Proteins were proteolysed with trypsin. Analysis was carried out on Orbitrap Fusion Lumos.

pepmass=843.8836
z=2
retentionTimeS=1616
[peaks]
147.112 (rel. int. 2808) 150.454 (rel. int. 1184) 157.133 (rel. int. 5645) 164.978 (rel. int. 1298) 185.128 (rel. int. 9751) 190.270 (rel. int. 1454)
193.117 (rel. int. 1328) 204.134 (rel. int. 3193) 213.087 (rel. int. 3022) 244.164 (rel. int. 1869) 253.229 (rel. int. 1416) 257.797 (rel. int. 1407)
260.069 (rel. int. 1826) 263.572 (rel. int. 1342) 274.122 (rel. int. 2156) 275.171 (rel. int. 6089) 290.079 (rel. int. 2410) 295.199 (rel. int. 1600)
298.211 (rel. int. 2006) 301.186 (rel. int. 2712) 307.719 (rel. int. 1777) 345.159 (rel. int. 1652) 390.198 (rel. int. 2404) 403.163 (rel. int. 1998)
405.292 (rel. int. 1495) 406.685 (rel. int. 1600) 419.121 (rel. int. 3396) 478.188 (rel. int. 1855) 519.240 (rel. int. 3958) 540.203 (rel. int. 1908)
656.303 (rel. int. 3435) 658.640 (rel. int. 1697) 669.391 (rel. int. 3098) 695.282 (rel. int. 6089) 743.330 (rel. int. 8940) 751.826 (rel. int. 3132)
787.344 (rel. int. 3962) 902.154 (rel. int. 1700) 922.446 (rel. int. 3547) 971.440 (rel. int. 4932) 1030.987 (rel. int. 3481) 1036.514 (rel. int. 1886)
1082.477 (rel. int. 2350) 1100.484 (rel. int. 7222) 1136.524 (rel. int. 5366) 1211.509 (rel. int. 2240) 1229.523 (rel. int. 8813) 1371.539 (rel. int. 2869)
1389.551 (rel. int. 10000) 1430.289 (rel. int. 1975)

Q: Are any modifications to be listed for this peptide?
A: Yes. The peptide carries the following: carbamidomethylation on C4.

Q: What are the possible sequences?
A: IAIC(cam)EEEVSHEDAGK
Confidence: 99%
Also possible: none in contention

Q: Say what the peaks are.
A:
1389.551: y12
185.128: b2
743.330: y7
1229.523: y11
1100.484: y10
275.171: y3
695.282: y12++
157.133: a2
971.440: y9
787.344: y14++
519.240: y5
656.303: y6
419.121: C(cam)EE internal
204.134: y2
751.826: y13++
1371.539: y12-H2O
147.112: y1
290.079: C(cam)E internal
390.198: y4
1082.477: y10-H2O
1211.509: y11-H2O
274.122: IC(cam) internal
298.211: b3
403.163: IC(cam)E internal
345.159: AIC(cam) internal

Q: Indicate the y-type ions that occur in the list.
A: y1, y2, y3, y4, y5, y6, y7, y9, y10, y11, y12, y13 and y14.

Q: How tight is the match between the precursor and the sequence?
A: The expected m/z is 843.8856, making the error -2.4 ppm.

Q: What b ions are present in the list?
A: b2 and b3.

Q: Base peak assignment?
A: m/z 1389.551 is assigned as y12, that is, the last 12 residues (CEEEVSHEDAGK), charge 1+.